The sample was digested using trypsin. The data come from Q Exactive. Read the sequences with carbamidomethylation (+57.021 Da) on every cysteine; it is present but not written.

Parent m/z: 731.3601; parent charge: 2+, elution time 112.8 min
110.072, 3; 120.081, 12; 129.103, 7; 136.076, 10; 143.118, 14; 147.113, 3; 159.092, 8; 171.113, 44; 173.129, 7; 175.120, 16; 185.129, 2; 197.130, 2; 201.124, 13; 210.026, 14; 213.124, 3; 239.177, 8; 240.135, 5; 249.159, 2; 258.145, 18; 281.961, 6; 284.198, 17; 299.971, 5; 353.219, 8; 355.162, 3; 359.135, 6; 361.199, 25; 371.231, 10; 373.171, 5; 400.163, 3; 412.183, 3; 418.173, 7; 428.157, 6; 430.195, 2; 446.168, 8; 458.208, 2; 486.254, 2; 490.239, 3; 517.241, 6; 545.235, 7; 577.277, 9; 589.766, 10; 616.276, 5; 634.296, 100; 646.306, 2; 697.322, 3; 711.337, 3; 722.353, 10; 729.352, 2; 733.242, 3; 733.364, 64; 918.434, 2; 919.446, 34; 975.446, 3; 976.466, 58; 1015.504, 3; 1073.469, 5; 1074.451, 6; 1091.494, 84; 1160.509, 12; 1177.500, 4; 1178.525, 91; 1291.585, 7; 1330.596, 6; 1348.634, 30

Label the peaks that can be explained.
y1: 175.120
y2: 361.199
y3: 490.239
y4: 577.277
y5: 634.296
y6: 733.364
y7: 919.446
y8: 976.466
y9: 1091.494
y10: 1178.525
y10++: 589.766
y11++: 646.306
y12: 1348.634
b2: 171.113
b3: 284.198
b4: 371.231
b5: 486.254
b7: 729.352
y10-H2O: 1160.509
b4-H2O: 353.219
a2: 143.118
p-H2O++: 722.353
int(LS-CO): 173.129
int(LS): 201.124
int(GLS-H2O): 240.135
int(GLS): 258.145
int(N(+0.98)GW): 359.135
int(GLSN(+0.98)): 373.171
int(SN(+0.98)GW): 446.168
int(N(+0.98)GWV): 458.208
immonium W: 159.092

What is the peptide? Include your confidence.
IGLSN(+0.98)GWVGSEWR (99%)

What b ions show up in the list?
b2, b3, b4, b5 and b7.

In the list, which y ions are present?
y1, y2, y3, y4, y5, y6, y7, y8, y9, y10, y11 and y12.

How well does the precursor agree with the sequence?
Referenced to the computed m/z of 731.3597, the error is +0.6 ppm.

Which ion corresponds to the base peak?
Ion: y5. m/z: 634.296. Corresponds to the last 5 residues (GSEWR), charge 1+.